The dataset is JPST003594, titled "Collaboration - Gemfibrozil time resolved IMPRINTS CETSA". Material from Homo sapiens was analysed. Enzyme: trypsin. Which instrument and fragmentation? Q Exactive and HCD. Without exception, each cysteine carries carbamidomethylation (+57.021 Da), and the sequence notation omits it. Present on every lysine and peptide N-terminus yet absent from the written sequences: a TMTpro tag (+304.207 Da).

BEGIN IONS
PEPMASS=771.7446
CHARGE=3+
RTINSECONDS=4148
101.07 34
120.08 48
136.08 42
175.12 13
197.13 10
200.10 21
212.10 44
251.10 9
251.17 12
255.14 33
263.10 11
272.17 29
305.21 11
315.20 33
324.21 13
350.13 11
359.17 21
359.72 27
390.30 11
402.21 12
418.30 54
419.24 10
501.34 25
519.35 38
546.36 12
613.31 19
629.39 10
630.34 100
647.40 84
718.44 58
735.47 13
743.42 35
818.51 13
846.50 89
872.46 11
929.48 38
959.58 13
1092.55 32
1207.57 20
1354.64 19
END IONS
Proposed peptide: LTQAQIFDYGEIPNFPR (confidence 99%)
Monoisotopic mass: 2312.2126 Da; Mass error: -0.3 ppm; Explained intensity: 89%; Bonds covered: 15 of 16; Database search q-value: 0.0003; Protein: Purine nucleoside phosphorylase (PNP, P00491); Position in protein: 42-58; Taxon: Homo sapiens; Precursor neutral mass: 2312.212 Da; Residues the ladder does not order: P13-N14
Fragment ions: 175.12 [y1], 272.17 [y2], 419.24 [y3], 630.34 [y5], 743.42 [y6], 872.46 [y7], 929.48 [y8], 1092.55 [y9], 1207.57 [y10], 1354.64 [y11], 418.30 [b1], 519.35 [b2], 647.40 [b3], 718.44 [b4], 846.50 [b5], 959.58 [b6], 255.14 [y2-17], 402.21 [y3-17], 613.31 [y5-17], 501.34 [b2-18], 629.39 [b3-18], 390.30 [a1], 818.51 [a5], 200.10 [QA internal], 212.10 [PN internal], 263.10 [FD internal], 350.13 [YGE internal], 359.17 [PNF internal], 101.07 [immonium Q], 120.08 [immonium F], 136.08 [immonium Y], 305.21 [cleaved tag]